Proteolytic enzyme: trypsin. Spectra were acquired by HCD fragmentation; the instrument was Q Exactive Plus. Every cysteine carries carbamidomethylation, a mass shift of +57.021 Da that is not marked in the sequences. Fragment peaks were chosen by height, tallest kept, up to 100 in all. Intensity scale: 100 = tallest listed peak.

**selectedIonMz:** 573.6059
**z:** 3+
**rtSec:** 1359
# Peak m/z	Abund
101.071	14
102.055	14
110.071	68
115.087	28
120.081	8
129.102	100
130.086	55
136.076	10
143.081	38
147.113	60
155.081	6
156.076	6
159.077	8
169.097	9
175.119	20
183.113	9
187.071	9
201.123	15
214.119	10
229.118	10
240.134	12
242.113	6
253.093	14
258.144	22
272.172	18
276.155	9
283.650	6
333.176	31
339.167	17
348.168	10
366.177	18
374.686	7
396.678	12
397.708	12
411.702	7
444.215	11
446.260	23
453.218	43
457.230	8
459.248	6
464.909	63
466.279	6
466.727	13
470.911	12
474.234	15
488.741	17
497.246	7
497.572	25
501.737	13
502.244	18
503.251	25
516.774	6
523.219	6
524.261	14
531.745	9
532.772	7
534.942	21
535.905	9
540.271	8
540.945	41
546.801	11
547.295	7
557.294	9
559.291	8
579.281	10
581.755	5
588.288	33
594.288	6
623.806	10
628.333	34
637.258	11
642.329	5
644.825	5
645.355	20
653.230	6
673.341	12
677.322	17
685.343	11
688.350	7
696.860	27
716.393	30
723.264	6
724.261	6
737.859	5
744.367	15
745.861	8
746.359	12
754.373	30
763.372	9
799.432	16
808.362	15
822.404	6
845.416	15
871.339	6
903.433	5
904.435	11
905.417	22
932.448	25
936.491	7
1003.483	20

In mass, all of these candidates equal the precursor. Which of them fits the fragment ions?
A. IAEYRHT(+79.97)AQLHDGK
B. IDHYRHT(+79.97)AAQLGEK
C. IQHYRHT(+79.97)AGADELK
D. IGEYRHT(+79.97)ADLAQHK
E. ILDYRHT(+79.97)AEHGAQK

Which one? B, IDHYRHT(+79.97)AAQLGEK.

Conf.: near certain, 99%
Assignments:
101.071,immonium Q
102.055,immonium E
110.071,immonium H
115.087,AA-CO internal
129.102,y1-H2O
130.086,y1-NH3
136.076,immonium Y
143.081,AA internal
147.113,y1
159.077,GE-CO internal
187.071,GE internal
201.123,a2
229.118,b2
253.093,DH internal
258.144,y2-H2O
276.155,y2
333.176,y3
348.168,b3-H2O
366.177,b3
411.702,b6^2
446.260,y4
453.218,b7-H3PO4^2
457.230,HYR internal
488.741,b8-H3PO4^2
524.261,b9-H3PO4^2
540.945,precursor-H3PO4^3
546.801,y10-H3PO4^2
557.294,y5-NH3
588.288,b10-H3PO4^2
594.288,HYRH internal
628.333,y6-NH3
644.825,b11-H3PO4^2
645.355,y6
673.341,b12-H3PO4^2
677.322,y11^2
685.343,b5
696.860,y12-H3PO4^2
716.393,y7
737.859,b13-H3PO4^2
754.373,y13-H3PO4^2
799.432,y8-H3PO4
822.404,b6
936.491,y9-H3PO4